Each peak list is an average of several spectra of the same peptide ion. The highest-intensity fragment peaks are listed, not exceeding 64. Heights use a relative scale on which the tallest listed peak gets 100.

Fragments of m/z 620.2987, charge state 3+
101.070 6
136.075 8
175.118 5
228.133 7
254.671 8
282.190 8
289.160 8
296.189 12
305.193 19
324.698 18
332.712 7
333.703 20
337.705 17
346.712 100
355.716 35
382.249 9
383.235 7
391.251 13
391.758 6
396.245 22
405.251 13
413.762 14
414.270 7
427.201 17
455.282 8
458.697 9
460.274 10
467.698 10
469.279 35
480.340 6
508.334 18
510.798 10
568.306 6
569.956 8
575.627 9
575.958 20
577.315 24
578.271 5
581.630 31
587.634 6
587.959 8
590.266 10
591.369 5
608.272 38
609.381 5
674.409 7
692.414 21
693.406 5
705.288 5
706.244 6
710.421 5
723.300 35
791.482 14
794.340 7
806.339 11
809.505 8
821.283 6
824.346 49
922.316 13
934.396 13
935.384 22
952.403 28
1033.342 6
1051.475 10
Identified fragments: 175.118 y1, 289.160 y2, 706.244 y5, 821.283 y6, 922.316 y7, 508.334 b3, 254.671 b3(2+), 609.381 b4, 305.193 b4(2+), 710.421 b5, 355.716 b5(2+), 809.505 b6, 405.251 b6(2+), 469.279 b7(2+), 577.315 b9(2+), 608.272 y5-98, 723.300 y6-98, 824.346 y7-98, 952.403 y8-98, 1033.342 y8-17, 1051.475 y9-98, 591.369 b4-18, 296.189 b4-18(2+), 692.414 b5-18, 346.712 b5-18(2+), 791.482 b6-18, 396.245 b6-18(2+), 460.274 b7-18(2+), 510.798 b8-18(2+), 568.306 b9-18(2+), 480.340 a3, 587.634 p-98(3+), 228.133 int VQ, 101.070 immonium Q, 136.075 immonium Y, 587.959 p-98(3+) M+1, 693.406 b5-18 M+1
Assignment: (+144.10)-ILHTTVQTDYSS(+79.97)NR
ID confidence: 65%
Alternative assignments: (+144.10)-ILHTTVQTDYS(+79.97)SNR (30%)
Positional isomers that this scan does not fully resolve.

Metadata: Biological source: Plasmodium falciparum. Fragment ions were generated by HCD.